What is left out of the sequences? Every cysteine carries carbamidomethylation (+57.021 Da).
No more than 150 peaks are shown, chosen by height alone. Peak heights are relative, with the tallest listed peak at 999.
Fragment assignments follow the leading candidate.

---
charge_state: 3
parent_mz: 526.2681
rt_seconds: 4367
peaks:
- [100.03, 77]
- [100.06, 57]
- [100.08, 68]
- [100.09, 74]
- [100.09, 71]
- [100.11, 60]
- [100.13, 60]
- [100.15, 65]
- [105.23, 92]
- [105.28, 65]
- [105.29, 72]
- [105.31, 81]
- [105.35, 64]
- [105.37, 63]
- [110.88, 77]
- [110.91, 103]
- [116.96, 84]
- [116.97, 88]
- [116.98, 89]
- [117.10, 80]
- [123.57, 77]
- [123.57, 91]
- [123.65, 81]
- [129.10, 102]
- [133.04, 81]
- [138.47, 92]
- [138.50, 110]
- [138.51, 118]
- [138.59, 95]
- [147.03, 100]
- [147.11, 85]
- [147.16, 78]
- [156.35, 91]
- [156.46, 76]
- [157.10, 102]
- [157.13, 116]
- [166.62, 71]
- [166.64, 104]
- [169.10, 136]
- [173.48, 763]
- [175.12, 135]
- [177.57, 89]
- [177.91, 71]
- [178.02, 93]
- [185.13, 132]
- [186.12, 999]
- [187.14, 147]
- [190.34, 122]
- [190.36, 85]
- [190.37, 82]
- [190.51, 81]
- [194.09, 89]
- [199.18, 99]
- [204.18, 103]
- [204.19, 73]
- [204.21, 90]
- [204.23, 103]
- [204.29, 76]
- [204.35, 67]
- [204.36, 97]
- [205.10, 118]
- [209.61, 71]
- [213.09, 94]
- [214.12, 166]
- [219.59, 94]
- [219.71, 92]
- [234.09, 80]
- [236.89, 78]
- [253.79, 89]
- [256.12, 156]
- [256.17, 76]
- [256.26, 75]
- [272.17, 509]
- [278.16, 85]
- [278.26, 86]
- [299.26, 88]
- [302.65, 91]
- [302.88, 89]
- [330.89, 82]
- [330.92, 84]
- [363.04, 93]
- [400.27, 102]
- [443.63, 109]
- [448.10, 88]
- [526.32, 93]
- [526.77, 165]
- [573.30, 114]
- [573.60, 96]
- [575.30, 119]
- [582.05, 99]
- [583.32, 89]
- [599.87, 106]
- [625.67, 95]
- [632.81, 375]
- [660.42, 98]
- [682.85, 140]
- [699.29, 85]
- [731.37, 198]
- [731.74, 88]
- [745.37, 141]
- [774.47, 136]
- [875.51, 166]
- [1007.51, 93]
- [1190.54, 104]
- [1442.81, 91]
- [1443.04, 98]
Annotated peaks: 175.12 is y(1), 272.17 is y(2), 400.27 is y(3), 660.42 is y(5), 774.47 is y(6), 875.51 is y(7), 575.30 is y(9)(2+), 632.81 is y(10)(2+), 214.12 is b(2), 186.12 is a(2), 133.04 is immonium C(cam)
Proposed sequence: NVVDNCTNFLKPR [secure, 99%]
Monoisotopic mass: 1575.7828 Da; Explained intensity: 23%; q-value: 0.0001; Protein's organism: Nitratidesulfovibrio vulgaris; Measured neutral mass: 1575.782 Da; Residues the ladder does not order: N1-V2, N5-C6, F9-L10

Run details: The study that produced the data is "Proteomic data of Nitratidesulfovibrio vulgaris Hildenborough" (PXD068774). The sample derives from Nitratidesulfovibrio vulgaris str. Hildenborough. Sample details: strain: Hildenborough DSM 644; material: whole cell pellet; treatment: no sulfamethoxazole; dose: 0 µM; medium: hydrogen, acetate, sulfate; time: day 31, late stationary phase; extract: tryptic digest of crude extract. Protease: trypsin. Run on Orbitrap Fusion, fragmented with HCD.